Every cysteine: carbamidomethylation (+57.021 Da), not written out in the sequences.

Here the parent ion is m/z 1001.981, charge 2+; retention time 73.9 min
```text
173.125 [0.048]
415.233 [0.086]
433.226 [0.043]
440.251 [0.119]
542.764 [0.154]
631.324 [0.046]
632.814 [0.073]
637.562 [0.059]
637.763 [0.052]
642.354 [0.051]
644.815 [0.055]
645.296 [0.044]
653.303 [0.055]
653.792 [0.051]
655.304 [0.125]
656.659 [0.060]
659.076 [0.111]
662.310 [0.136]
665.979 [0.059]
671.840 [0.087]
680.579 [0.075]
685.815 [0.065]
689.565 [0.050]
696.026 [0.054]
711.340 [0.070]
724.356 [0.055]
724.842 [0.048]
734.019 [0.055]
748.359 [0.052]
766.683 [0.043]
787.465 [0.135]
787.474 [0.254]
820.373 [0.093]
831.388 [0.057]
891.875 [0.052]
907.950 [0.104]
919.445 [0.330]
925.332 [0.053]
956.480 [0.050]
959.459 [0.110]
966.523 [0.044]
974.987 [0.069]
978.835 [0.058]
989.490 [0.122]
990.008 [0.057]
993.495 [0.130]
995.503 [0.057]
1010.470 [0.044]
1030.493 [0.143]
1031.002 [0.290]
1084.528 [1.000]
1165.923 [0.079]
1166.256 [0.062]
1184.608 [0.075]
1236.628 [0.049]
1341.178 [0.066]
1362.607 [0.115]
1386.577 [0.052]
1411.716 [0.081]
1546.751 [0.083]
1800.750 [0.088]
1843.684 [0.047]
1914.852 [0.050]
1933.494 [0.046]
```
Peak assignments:
mz,ion
1084.528,y9+
542.764,y9++
1411.716,y12+ +DIV
820.373,b7+
919.445,b8+ +V
Peptide candidates:
1. GEEYIDIVPFNGSYFPR	0.60
2. another sequence or form	0.40

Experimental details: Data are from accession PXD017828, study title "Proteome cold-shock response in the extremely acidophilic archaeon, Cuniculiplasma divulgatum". Species: Cuniculiplasma divulgatum. Sample conditions: strain: S5 (JCM 30642T); material: cells; medium: modified DSMZ medium 88. Digest: trypsin.